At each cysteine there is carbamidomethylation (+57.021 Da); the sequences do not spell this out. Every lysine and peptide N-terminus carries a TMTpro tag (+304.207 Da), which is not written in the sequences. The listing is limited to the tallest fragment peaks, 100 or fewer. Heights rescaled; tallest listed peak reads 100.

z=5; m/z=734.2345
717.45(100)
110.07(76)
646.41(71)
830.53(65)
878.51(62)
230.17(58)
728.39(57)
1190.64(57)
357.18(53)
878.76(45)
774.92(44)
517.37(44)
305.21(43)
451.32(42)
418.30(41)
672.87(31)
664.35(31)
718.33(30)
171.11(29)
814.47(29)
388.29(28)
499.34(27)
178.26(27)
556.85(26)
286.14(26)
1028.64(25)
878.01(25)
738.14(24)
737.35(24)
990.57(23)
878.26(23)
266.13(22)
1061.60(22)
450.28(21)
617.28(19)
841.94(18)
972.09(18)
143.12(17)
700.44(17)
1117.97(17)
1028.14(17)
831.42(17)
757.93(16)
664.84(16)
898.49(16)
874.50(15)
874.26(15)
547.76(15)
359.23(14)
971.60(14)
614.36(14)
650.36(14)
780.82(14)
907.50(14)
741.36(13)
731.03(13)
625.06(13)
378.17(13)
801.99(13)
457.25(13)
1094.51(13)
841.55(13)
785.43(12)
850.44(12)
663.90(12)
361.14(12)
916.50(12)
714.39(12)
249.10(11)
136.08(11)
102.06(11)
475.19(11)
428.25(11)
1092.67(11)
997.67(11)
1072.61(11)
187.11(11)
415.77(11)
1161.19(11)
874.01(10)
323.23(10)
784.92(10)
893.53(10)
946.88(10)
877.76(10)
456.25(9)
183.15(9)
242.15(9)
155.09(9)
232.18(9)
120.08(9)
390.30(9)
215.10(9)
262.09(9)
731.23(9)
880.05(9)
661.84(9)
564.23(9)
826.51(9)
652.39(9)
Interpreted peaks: 717.45 b4 | 110.07 imm. H | 646.41 b3 | 830.53 b5 | 728.39 b10++ | 1190.64 b8 | 517.37 b2 | 305.21 whole tag | 451.32 y1 | 418.30 b1 | 664.35 b9++ | 499.34 y3++ | 556.85 y4++ | 738.14 y11+++ | 990.57 b6 | 1061.60 b7 | 841.94 b12++ | 700.44 y10+++ | 898.49 b13++ | 614.36 y5++ | 780.82 y12+++ | 785.43 b11++ 13C | 663.90 y6++ | 102.06 imm. E | 997.67 y3 | 784.92 b11++ | 390.30 a1 | 880.05 y7++ | 826.51 y13+++
Best hit: LVEALCAEHQINLIKVDDNKK
Estimated confidence: almost certain
Alternative assignments: nothing close
Mods: only the fixed ones
Chemical formula: C138[13C]28H280N34[15N]8O46S
Theoretical neutral mass: 3666.1285 Da
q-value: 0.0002
Source protein: Small ribosomal subunit protein eS12 (Rps12, P63323)
Organism: Mus musculus
Neutral mass: 3666.136 Da

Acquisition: The sample originates from Mus musculus. Proteins were proteolysed with trypsin. Fragmentation by HCD; spectra measured on Orbitrap Fusion Lumos.